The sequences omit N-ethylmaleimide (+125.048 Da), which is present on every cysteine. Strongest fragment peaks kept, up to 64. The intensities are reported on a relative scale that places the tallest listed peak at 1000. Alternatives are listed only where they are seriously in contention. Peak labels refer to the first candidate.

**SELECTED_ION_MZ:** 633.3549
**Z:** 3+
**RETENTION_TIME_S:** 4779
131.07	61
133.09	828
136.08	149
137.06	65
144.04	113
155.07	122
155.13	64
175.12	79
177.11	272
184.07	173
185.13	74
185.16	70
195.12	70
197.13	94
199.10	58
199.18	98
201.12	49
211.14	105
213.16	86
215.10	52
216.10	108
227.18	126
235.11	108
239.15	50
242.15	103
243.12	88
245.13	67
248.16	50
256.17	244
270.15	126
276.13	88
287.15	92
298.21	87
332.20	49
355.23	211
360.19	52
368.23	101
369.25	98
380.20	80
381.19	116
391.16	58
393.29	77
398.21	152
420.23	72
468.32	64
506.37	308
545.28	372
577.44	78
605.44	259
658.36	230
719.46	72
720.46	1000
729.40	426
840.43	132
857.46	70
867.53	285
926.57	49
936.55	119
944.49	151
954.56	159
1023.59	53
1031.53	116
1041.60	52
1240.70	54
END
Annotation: 155.13 y1; 185.13 int(AL); 185.16 int(LV-CO); 199.18 int(LL-CO); 213.16 int(LV); 215.10 int(VD); 216.10 int(SQ); 227.18 int(LL); 235.11 int(FS); 270.15 y2; 276.13 int(FQ); 332.20 int(ALF); 380.20 y3-H2O; 381.19 y3-NH3; 391.16 int(FQD); 393.29 b3; 398.21 y3; 420.23 y7-H2O²⁺; 506.37 b4; 545.28 y4; 577.44 a5; 605.44 b5; 658.36 y5; 720.46 b6; 729.40 y6; 840.43 y7-NH3; 857.46 y7; 867.53 b7; 926.57 a8; 936.55 b8-H2O; 944.49 y8; 954.56 b8; 1023.59 b9-H2O; 1031.53 y9; 1041.60 b9; 1240.70 b11
Top candidate: R[+10.0083]LLLVDFSSQALFQDK[+8.0142] - 99%
Error: +0.0 ppm
Cleavages seen: 13 of 15
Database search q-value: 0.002
Residues the ladder does not order: R1-L3

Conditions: Proteolysis: trypsin. Instrument: Q Exactive HF, HCD.